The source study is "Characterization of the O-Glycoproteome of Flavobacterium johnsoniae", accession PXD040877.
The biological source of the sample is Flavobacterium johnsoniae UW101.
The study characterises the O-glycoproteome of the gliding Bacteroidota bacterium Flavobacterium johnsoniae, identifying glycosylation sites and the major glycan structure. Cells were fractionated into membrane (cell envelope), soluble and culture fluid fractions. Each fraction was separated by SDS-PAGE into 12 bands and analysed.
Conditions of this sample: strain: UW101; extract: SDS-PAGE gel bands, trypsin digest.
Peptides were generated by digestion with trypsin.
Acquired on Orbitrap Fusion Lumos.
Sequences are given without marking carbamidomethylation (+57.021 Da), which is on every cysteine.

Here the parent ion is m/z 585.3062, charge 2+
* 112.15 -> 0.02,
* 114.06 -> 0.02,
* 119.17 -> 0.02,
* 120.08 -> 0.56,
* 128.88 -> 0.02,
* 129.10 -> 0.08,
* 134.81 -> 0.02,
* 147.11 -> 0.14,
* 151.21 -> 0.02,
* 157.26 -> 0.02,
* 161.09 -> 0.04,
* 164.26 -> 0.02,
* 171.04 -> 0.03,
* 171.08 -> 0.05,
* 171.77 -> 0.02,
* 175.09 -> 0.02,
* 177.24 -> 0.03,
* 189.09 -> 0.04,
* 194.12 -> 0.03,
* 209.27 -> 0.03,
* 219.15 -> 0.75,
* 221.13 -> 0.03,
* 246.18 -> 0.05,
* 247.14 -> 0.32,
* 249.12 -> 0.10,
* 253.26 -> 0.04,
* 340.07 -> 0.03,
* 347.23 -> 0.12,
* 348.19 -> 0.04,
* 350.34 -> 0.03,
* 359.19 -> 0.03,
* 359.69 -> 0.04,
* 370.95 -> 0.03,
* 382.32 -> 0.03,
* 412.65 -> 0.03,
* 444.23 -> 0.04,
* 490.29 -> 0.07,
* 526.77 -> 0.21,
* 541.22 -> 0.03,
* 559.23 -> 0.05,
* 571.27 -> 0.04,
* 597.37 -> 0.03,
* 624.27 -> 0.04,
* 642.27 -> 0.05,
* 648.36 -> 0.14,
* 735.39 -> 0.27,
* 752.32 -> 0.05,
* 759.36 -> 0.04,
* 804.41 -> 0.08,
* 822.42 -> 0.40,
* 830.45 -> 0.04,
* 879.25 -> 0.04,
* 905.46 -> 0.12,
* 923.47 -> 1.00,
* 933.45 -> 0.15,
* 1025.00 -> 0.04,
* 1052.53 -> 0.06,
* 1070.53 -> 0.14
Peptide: VFTSSGTE[Methyl]TVK
Probability: 0.90
Formula: C51H84N12O19
Calculated mass: 1168.5976 Da
Precursor mass error: +0.2 ppm
Protein: Hypothetical lipoprotein (Fjoh_0263, A5FNB9)
Position in protein: 170-180
Organism: Flavobacterium johnsoniae
Neutral mass: 1168.598 Da
Order not shown by the fragments: G6-T7
Annotation: 147.11 -> y1 | 246.18 -> y2 | 347.23 -> y3 | 490.29 -> y4 | 648.36 -> y6 | 735.39 -> y7 | 822.42 -> y8 | 923.47 -> y9 | 1070.53 -> y10 | 247.14 -> b2 | 348.19 -> b3 | 129.10 -> y1-H2O | 359.19 -> y7-H2O++ | 804.41 -> y8-H2O | 905.46 -> y9-H2O | 1052.53 -> y10-H2O | 526.77 -> y10-H2O++ | 219.15 -> a2 | 161.09 -> internal TS-CO | 171.08 -> internal TS-H2O | 189.09 -> internal TS | 221.13 -> internal FT-CO | 249.12 -> internal FT | 120.08 -> Imm-F